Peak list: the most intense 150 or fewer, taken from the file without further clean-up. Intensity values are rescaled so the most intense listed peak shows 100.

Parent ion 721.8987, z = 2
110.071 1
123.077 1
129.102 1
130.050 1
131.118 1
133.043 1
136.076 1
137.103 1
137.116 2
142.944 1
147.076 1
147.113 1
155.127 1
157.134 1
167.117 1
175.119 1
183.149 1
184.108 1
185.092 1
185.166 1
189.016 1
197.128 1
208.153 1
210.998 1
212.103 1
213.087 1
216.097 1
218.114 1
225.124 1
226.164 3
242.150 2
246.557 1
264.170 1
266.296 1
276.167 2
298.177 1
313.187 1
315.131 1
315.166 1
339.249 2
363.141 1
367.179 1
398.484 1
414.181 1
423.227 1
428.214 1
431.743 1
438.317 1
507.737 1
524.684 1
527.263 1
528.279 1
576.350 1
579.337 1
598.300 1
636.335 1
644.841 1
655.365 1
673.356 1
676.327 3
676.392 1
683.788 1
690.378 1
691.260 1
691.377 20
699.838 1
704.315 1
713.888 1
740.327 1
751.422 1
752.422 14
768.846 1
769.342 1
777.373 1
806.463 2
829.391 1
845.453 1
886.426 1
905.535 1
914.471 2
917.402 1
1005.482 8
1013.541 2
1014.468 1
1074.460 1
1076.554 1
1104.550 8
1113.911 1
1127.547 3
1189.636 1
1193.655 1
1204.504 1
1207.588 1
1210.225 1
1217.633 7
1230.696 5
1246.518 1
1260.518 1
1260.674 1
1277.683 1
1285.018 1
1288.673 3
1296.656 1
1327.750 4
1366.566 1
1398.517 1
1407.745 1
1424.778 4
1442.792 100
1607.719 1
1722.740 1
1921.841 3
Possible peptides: {"R(+10)PGAALDPGC(cam)VLAK(+8)": "90%"}
Elemental formula: C49[13C]12H105N13[15N]6O18S; Precursor mass error: -0.1 ppm; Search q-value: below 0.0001; Precursor neutral mass: 1441.783 Da
Peak identities:
133.043 → imm(C(cam))
137.116 → y(1)-H2O+
155.127 → y(1)+
208.153 → y(2)-H2O+
226.164 → y(2)+
264.170 → b(2)+
313.187 → internal GAAL
339.249 → y(3)+
414.181 → internal PGC(cam)V
423.227 → b(9)++
438.317 → y(4)+
527.263 → internal PGC(cam)VL
576.350 → b(6)+
598.300 → internal PGC(cam)VLA
644.841 → b(13)++
655.365 → y(6)+
691.377 → b(7)+
752.422 → y(7)+
845.453 → b(9)+
1005.482 → b(10)+
1076.554 → a(11)+
1104.550 → b(11)+
1189.636 → a(12)+
1217.633 → b(12)+
1260.674 → a(13)+
1288.673 → b(13)+
1442.792 → parent+

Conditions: This sample is of Homo sapiens origin. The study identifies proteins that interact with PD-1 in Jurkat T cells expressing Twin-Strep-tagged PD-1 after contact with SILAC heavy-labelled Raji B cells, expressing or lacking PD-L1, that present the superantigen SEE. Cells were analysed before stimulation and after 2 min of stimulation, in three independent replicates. Sample conditions: strain: Jurkat T cells with heavy-labelled Raji B cells; material: PD-1-OST affinity-purified complexes from cell lysate; extract: Strep-Tactin affinity purification. The protein sample was treated with trypsin for digestion. Recorded on Orbitrap Fusion Lumos. Note that fragments of known charge are reported as if singly charged.